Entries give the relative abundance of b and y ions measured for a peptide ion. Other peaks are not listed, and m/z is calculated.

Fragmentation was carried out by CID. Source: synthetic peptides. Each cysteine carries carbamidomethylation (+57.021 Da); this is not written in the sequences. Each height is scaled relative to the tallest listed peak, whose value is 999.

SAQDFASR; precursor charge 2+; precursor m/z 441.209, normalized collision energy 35
159.076 100 (b2)
175.119 70 (y1)
262.151 140 (y2)
287.135 60 (b3)
333.188 200 (y3)
362.175 999 (y6²⁺)
397.693 70 (y7²⁺)
402.162 110 (b4)
480.257 150 (y4)
549.230 80 (b5)
595.283 430 (y5)
620.267 60 (b6)
707.299 50 (b7)
723.342 330 (y6)

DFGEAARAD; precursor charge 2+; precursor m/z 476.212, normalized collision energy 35
205.082 100 (y2)
216.614 30 (y4²⁺)
263.103 500 (b2)
320.124 110 (b3)
345.164 40 (y7²⁺)
361.183 350 (y3)
374.175 50 (b7²⁺)
409.693 240 (b8²⁺)
418.698 90 (y8²⁺)
432.220 480 (y4)
449.167 529 (b4)
503.257 829 (y5)
520.204 250 (b5)
591.241 230 (b6)
632.300 150 (y6)
689.321 999 (y7)
747.342 180 (b7)
818.379 130 (b8)

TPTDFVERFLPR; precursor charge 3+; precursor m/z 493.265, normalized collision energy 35
199.108 120 (b2)
272.172 12 (y2)
344.716 36 (y5²⁺)
409.238 24 (y6²⁺)
415.182 24 (b4)
458.772 60 (y7²⁺)
473.735 108 (b8²⁺)
532.324 181 (y4)
589.819 277 (y9²⁺)
640.343 999 (y10²⁺)
688.425 24 (y5)
688.870 241 (y11²⁺)

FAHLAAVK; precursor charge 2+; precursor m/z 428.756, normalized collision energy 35
147.113 40 (y1)
219.113 40 (b2)
246.181 10 (y2)
317.218 20 (y3)
319.703 999 (y6²⁺)
355.703 140 (b7²⁺)
356.172 120 (b3)
388.255 70 (y4)
469.256 30 (b4)
501.340 180 (y5)
540.293 20 (b5)
611.330 30 (b6)
638.398 200 (y6)
709.436 30 (y7)
710.398 120 (b7)

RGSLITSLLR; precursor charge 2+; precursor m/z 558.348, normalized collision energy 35
175.119 370 (y1)
214.130 10 (b2)
288.203 40 (y2)
301.162 30 (b3)
314.692 20 (b6²⁺)
358.208 10 (b7²⁺)
401.287 60 (y3)
414.246 130 (b4)
414.751 50 (b8²⁺)
471.293 60 (b9²⁺)
480.298 10 (y9²⁺)
488.319 110 (y4)
527.330 350 (b5)
589.367 250 (y5)
628.378 150 (b6)
702.451 170 (y6)
715.410 300 (b7)
815.535 110 (y7)
828.494 779 (b8)
902.567 150 (y8)
941.578 999 (b9)
959.588 619 (y9)

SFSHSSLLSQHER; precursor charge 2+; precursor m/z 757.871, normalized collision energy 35
304.162 80 (y2)
322.140 10 (b3)
441.220 300 (y3)
441.743 40 (y7²⁺)
459.199 150 (b4)
485.259 20 (y8²⁺)
528.775 100 (y9²⁺)
546.231 230 (b5)
569.279 170 (y4)
597.305 589 (y10²⁺)
606.294 10 (b11²⁺)
633.263 90 (b6)
640.821 789 (y11²⁺)
656.311 889 (y5)
670.815 20 (b12²⁺)
714.355 100 (y12²⁺)
746.347 160 (b7)
769.395 559 (y6)
859.431 390 (b8)
882.479 330 (y7)
946.463 90 (b9)
969.511 749 (y8)
1056.543 999 (y9)
1074.521 90 (b10)
1193.602 90 (y10)
1211.580 100 (b11)
1280.634 40 (y11)
1340.623 150 (b12)

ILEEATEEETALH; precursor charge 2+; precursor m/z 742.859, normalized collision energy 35
227.175 80 (b2)
269.161 40 (y2)
340.198 107 (y3)
356.218 67 (b3)
414.690 27 (y7²⁺)
441.246 173 (y4)
465.214 27 (y8²⁺)
485.261 160 (b4)
500.733 27 (y9²⁺)
556.298 280 (b5)
565.254 27 (y10²⁺)
570.288 320 (y5)
629.775 466 (y11²⁺)
657.345 146 (b6)
686.317 373 (y12²⁺)
699.331 653 (y6)
786.388 80 (b7)
828.373 559 (y7)
915.431 173 (b8)
929.421 999 (y8)
1000.458 413 (y9)
1044.473 266 (b9)
1129.501 373 (y10)
1145.521 93 (b10)
1258.543 533 (y11)
1329.642 40 (b12)
1371.627 40 (y12)

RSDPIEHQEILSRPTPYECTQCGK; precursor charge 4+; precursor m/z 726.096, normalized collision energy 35
359.167 320 (b3)
364.165 40 (y3)
418.206 90 (b7²⁺)
456.220 20 (b4)
482.236 110 (b8²⁺)
492.223 20 (y4)
521.274 20 (b13³⁺)
528.570 10 (y13³⁺)
546.757 230 (b9²⁺)
569.304 70 (b5)
571.734 30 (y9²⁺)
587.308 40 (b15³⁺)
593.271 30 (y5)
603.299 90 (b10²⁺)
619.659 10 (b16³⁺)
659.841 30 (b11²⁺)
670.784 40 (y11²⁺)
674.013 60 (b17³⁺)
698.347 240 (b6)
703.357 140 (b12²⁺)
717.027 190 (b18³⁺)
735.346 40 (y18³⁺)
748.835 20 (y12²⁺)
753.302 50 (y6)
770.371 20 (b19³⁺)
778.360 40 (y19³⁺)
781.408 50 (b13²⁺)
792.351 120 (y13²⁺)
804.053 20 (b20³⁺)
816.055 30 (y20³⁺)
829.934 10 (b14²⁺)
835.406 150 (b7)
846.740 20 (b21³⁺)
848.893 999 (y14²⁺)
880.458 50 (b15²⁺)
882.344 40 (y7)
886.748 20 (y22³⁺)
900.083 30 (b22³⁺)
905.435 300 (y15²⁺)
915.758 30 (y23³⁺)
963.464 10 (b8)
969.956 450 (y16²⁺)
1010.516 30 (b17²⁺)
1033.985 200 (y17²⁺)
1075.037 40 (b18²⁺)
1092.507 10 (b9)
1102.515 60 (y18²⁺)
1142.460 30 (y9)
1167.036 10 (y19²⁺)
1340.561 20 (y11)

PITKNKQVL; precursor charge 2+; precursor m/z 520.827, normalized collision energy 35
211.144 100 (b2)
231.170 40 (y2)
312.192 20 (b3)
341.716 50 (b6²⁺)
359.229 20 (y3)
405.745 90 (b7²⁺)
415.758 50 (y7²⁺)
440.287 50 (b4)
455.279 999 (b8²⁺)
472.300 70 (y8²⁺)
487.324 30 (y4)
554.330 20 (b5)
601.367 40 (y5)
682.425 70 (b6)
729.462 40 (y6)
810.483 50 (b7)
830.509 220 (y7)
943.594 10 (y8)

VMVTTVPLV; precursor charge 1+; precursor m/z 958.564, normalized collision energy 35
328.223 40 (y3)
330.185 40 (b3)
427.292 30 (y4)
431.232 20 (b4)
532.280 160 (b5)
629.387 20 (y6)
631.348 999 (b6)
728.455 20 (y7)
841.485 40 (b8)

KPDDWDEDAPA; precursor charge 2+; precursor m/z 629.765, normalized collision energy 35
187.108 150 (y2)
258.145 20 (y3)
443.682 20 (b7²⁺)
456.209 20 (b4)
501.196 20 (b8²⁺)
502.214 20 (y5)
536.715 50 (b9²⁺)
585.241 190 (b10²⁺)
617.241 140 (y6)
642.288 80 (b5)
757.315 30 (b6)
803.321 20 (y7)
886.358 40 (b7)
1001.385 60 (b8)
1072.422 999 (b9)